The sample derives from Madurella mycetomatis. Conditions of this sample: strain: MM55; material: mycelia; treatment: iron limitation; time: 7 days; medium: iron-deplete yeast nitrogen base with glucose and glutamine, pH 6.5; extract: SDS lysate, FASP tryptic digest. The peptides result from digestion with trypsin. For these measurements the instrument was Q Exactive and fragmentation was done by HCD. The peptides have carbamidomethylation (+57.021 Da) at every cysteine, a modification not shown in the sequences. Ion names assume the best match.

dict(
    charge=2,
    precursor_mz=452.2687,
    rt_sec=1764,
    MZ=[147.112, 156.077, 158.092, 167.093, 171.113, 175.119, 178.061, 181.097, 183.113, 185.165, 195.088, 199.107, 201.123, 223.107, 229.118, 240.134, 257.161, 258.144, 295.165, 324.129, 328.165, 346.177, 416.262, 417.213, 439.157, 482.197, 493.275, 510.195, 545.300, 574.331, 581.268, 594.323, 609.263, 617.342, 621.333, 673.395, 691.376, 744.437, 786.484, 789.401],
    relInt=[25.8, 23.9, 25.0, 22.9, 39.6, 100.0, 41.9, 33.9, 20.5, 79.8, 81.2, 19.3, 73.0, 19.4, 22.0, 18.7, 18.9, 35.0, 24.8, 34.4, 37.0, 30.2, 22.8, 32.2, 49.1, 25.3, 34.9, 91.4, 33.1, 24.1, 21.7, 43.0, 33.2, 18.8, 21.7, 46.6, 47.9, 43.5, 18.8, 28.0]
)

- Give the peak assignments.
  147.112	y1+
493.275	y4+
594.323	y5+
691.376	y6+
257.161	y2-H2O+
258.144	y2-NH3+
185.165	a2+

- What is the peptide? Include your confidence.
  VLPTFAQK - 99%